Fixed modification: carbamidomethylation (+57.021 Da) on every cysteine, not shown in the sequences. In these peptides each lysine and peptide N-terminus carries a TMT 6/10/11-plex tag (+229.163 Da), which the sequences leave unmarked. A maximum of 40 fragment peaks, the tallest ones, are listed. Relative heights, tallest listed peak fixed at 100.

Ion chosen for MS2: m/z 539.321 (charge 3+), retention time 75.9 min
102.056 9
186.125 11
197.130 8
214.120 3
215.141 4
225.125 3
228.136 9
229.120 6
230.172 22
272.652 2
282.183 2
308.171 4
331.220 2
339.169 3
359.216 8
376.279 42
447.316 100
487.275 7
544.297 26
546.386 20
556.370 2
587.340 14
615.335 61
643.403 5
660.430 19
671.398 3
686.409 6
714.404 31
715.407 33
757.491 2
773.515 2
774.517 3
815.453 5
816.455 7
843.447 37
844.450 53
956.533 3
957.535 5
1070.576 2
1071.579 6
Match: EQGAVEINVAK (confident)
Monoisotopic mass: 1614.9347 Da | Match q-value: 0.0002 | Protein: FAD linked oxidase domain protein (Dhaf_4518, B8FWM1) | Protein positions: 302-312 | Neutral mass: 1614.941 Da
Matched peaks:
E immonium 102.056
int. NV-CO 186.125
int. NV 214.120
int. IN 228.136
int. VE 229.120
tag ion 230.172
a1 331.220
b1 359.216
y1 376.279
y2 447.316
b2 487.275
b3 544.297
y3 546.386
a4 587.340
b4 615.335
y4-NH3 643.403
y4 660.430
a5 686.409
b5 714.404
y5 773.515
a6 815.453
b6 843.447
b7 956.533
b8 1070.576

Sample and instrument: The sample is from Desulfitobacterium hafniense DCB-2. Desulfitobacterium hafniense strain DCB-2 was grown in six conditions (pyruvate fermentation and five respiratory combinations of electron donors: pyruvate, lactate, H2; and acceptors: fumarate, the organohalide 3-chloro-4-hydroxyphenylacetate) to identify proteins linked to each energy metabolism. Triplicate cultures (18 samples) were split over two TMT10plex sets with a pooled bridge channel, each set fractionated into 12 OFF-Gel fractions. The sample: strain: DCB-2; material: cells; extract: OFF-Gel peptide fraction; fraction: 02. Enzymatic digestion was performed using trypsin. Spectra were recorded on Orbitrap Fusion Lumos using HCD fragmentation.